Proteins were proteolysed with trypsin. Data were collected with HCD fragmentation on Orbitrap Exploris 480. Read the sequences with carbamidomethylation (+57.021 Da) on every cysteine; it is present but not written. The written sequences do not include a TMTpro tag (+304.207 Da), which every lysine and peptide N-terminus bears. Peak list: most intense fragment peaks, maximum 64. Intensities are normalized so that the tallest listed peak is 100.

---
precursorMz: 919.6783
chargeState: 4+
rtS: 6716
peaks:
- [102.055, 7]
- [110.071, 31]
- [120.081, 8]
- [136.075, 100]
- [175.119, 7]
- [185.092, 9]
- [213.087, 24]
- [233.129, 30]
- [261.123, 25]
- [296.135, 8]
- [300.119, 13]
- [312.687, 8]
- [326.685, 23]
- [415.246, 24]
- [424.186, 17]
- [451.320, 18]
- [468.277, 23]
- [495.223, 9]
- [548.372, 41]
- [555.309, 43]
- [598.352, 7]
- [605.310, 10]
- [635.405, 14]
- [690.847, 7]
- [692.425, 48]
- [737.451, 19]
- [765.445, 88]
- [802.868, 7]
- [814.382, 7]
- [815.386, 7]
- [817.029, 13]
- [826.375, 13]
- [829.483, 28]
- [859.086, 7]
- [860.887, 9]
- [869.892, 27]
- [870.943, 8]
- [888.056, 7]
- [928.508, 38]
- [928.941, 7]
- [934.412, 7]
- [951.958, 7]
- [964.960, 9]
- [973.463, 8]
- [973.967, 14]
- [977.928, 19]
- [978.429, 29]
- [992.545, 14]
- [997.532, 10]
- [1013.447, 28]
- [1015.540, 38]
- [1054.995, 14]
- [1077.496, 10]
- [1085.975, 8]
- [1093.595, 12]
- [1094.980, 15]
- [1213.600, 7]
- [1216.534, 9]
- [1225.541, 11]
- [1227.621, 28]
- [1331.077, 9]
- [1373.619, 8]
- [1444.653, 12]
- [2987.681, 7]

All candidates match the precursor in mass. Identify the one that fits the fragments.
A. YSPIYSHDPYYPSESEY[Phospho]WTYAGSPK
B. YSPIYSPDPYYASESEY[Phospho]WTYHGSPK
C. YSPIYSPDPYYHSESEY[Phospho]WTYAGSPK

Selected: B, YSPIYSPDPYYASESEY[Phospho]WTYHGSPK. Matching the b and y ions to the spectrum gives 10 for A, 22 for B and 14 for C.

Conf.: 99%
Fragment assignments: 102.055 imm E, 110.071 imm H, 136.075 imm Y, 185.092 internal SP, 213.087 internal PD, 233.129 internal PY-CO, 261.123 internal PY, 300.119 internal SPD, 415.246 y5(2+), 424.186 internal PYY, 451.320 y1, 468.277 b1, 495.223 internal PYYA, 548.372 y2, 555.309 b2, 635.405 y3, 692.425 y4, 737.451 a4, 765.445 b4, 817.029 y17(3+), 826.375 y10(2+), 829.483 y5, 860.887 y11-H2O(2+), 869.892 y11(2+), 928.508 b5, 934.412 y12(2+), 977.928 y13(2+), 978.429 y13(2+)+i, 992.545 y6, 997.532 b6-H2O, 1013.447 y14(2+), 1015.540 b6, 1085.975 y15-H2O(2+), 1093.595 y7, 1094.980 y15(2+), 1216.534 y17-NH3(2+), 1227.621 b8, 1331.077 y19(2+)